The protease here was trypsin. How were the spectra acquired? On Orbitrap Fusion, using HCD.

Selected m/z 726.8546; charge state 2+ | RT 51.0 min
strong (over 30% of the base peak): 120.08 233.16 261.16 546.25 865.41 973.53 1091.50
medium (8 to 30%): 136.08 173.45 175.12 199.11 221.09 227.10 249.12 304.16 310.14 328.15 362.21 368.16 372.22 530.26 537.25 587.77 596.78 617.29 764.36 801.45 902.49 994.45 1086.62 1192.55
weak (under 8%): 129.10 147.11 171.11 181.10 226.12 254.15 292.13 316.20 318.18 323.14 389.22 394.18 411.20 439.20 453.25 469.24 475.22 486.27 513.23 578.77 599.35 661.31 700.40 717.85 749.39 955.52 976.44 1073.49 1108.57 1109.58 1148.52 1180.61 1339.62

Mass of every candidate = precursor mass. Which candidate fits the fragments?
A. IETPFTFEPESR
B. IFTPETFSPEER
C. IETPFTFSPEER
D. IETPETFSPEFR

B fits best. Matched fragment ions of the b and y series: 5 for A, 14 for B, 7 for C and 2 for D.

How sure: firm, 99%
Fragment ions:
y9: 1091.50
b2: 261.16
y7: 865.41
y9^2+: 546.25
a2: 233.16
imm(F): 120.08
y5: 617.29
y6: 764.36
y8: 994.45
y10: 1192.55
internal PE: 227.10
b3: 362.21
y4: 530.26
y10-18^2+: 587.77
y9-18^2+: 537.25
internal TP: 199.11
y10^2+: 596.78
y2: 304.16
internal TPE: 328.15
internal FT: 249.12
internal TPE-18: 310.14
y1: 175.12
y11-18^2+: 661.31
y8-18: 976.44
internal TP-18: 181.10
internal TP-28: 171.11
precursor-18^2+: 717.85
y11: 1339.62
y9-18: 1073.49
y4-17: 513.23
internal FTPE: 475.22
Further peaks fit a co-eluting peptide: YGFIATTTLNPQK, 2+, precursor 727.39. Ions: y1 147.11, b2 221.09, b3 368.16, y3 372.22, y4 486.27, y5 599.35, y6 700.40, y7 801.45, y8 902.49, y9 973.53, y10 1086.62